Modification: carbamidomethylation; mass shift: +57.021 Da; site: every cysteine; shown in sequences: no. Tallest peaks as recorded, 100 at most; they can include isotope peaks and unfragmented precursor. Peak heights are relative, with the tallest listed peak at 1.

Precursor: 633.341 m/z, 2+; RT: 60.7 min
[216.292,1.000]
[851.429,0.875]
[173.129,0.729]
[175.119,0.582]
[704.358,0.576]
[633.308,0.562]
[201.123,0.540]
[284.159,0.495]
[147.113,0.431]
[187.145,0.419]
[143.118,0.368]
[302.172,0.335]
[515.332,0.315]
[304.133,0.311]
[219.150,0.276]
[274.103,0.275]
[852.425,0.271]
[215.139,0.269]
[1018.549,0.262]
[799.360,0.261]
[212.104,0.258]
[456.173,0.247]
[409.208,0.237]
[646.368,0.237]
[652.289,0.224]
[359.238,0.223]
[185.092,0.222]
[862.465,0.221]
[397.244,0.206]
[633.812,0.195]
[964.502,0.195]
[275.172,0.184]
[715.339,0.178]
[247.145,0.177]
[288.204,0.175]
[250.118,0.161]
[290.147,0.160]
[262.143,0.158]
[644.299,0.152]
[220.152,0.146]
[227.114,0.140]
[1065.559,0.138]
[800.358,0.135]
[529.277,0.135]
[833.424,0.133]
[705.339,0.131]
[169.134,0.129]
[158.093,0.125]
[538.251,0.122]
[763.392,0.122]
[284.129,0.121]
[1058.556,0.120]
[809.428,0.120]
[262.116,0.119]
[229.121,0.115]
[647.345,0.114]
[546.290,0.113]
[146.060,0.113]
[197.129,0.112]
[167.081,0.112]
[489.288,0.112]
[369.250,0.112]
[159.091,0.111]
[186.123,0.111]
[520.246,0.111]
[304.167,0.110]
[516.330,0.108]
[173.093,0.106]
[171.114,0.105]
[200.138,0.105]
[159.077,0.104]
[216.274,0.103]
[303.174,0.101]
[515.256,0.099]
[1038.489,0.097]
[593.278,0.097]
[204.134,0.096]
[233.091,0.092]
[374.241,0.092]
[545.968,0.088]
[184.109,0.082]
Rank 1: SLTIFGTGDNLK - 99%
Calculated monoisotopic mass: 1264.6663 Da
Explained intensity: 32%
Backbone bonds with an ion: 8 of 11
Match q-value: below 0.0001
Peaks accounted for: 147.113 (y1), 374.241 (y3), 546.290 (y5), 647.345 (y6), 704.358 (y7), 851.429 (y8), 964.502 (y9), 1065.559 (y10), 201.123 (b2), 302.172 (b3), 833.424 (y8-H2O), 284.159 (b3-H2O), 397.244 (b4-H2O), 173.129 (a2), 274.103 (int. TGD), 303.174 (b3 M+1), 852.425 (y8 M+1)

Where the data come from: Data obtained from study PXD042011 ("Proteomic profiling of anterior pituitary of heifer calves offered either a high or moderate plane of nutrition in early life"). The sample analysed here came from Bos taurus. Recorded for this sample: material: anterior pituitary; time: 21 weeks of age. The protease here was trypsin. Data were collected with HCD fragmentation on Q Exactive HF.